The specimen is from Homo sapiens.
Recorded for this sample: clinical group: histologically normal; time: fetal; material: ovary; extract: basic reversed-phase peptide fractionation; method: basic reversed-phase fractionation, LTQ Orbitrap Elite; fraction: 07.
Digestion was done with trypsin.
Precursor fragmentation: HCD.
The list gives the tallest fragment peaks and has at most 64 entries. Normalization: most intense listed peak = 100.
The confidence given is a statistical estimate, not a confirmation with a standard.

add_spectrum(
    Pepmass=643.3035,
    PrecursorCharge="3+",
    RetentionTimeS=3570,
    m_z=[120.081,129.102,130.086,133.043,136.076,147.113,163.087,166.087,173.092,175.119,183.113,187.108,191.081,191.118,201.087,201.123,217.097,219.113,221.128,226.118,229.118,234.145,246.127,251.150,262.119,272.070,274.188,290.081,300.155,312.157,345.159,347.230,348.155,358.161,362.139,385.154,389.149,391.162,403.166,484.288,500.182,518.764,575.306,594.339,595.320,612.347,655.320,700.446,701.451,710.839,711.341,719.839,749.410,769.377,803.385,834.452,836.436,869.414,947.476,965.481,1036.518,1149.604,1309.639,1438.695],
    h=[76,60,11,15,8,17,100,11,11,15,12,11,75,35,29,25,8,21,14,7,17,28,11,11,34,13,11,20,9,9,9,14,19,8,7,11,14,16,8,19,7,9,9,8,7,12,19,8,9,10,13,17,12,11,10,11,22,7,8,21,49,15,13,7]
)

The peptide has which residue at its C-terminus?
K, lysine.

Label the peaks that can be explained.
147.113 is y1, 234.145 is y2, 347.230 is y3, 484.288 is y4, 612.347 is y5, 749.410 is y6, 836.436 is y7, 965.481 is y8, 1036.518 is y9, 518.764 is y9(2+), 1149.604 is y10, 575.306 is y10(2+), 1309.639 is y11, 655.320 is y11(2+), 719.839 is y12(2+), 769.377 is y13(2+), 869.414 is y15(2+), 191.081 is b1, 262.119 is b2, 391.162 is b3, 129.102 is y1-18, 130.086 is y1-17, 594.339 is y5-18, 595.320 is y5-17, 947.476 is y8-18, 710.839 is y12-18(2+), 163.087 is a1, 173.092 is AE-28 internal, 183.113 is LS-18 internal, 201.087 is AE internal, 201.123 is LS internal, 229.118 is EV internal, 251.150 is HL internal, 272.070 is EC(cam)-18 internal, 290.081 is EC(cam) internal, 300.155 is AEV internal, 345.159 is C(cam)LA internal, 358.161 is EVE internal, 385.154 is EC(cam)L-18 internal, 389.149 is VEC(cam) internal, 403.166 is EC(cam)L internal, 120.081 is immonium F, 133.043 is immonium C(cam), 711.341 is y12-18(2+)+i

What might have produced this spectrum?
(carb)-FAEVEC(cam)LAESHQHLSK
Posterior probability: 99%